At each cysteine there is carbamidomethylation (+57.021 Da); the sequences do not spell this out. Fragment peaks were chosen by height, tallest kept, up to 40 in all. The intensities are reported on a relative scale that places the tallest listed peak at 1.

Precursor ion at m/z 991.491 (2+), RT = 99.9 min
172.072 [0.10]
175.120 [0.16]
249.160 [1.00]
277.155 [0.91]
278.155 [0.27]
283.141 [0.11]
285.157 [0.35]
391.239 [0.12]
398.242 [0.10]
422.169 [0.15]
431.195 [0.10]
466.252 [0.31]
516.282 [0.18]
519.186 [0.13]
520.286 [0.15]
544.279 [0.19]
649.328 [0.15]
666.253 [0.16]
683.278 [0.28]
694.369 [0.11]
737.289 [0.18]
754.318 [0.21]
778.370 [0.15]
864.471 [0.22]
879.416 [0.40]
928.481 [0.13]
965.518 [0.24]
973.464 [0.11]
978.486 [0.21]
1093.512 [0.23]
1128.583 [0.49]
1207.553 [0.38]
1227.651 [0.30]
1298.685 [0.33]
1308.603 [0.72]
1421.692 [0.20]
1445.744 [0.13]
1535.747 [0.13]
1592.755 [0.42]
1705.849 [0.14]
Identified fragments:
278.155 → y(2)
391.239 → y(3)
520.286 → y(4)
649.328 → y(5)
778.370 → y(6)
879.416 → y(7)
978.486 → y(8)
1093.512 → y(9)
1207.553 → y(10)
1308.603 → y(11)
1421.692 → y(12)
1535.747 → y(13)
1592.755 → y(14)
1705.849 → y(15)
277.155 → b(2)
544.279 → b(5)-NH3
249.160 → a(2)
172.072 → int GN
285.157 → int IGN
398.242 → int IGNL
Possible sequences:
1. LYIGNLTNDVTEEEIMK 0.99
Modified residues: none
Molecular formula: C86H140N20O31S
Explained intensity: 61%
Cleavages seen: 14 of 16
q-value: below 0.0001
Observed mass: 1980.967 Da
Stretches of unproven order: L1-Y2, M16-K17

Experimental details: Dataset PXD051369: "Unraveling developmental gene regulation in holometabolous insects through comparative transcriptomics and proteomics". Organism(s): Bombyx mori. The sample: material: whole animal; time: pupa, day 3 post-pupation; stage: pupa. Proteolytic enzyme: trypsin. Run on Orbitrap Exploris 480, fragmented with HCD.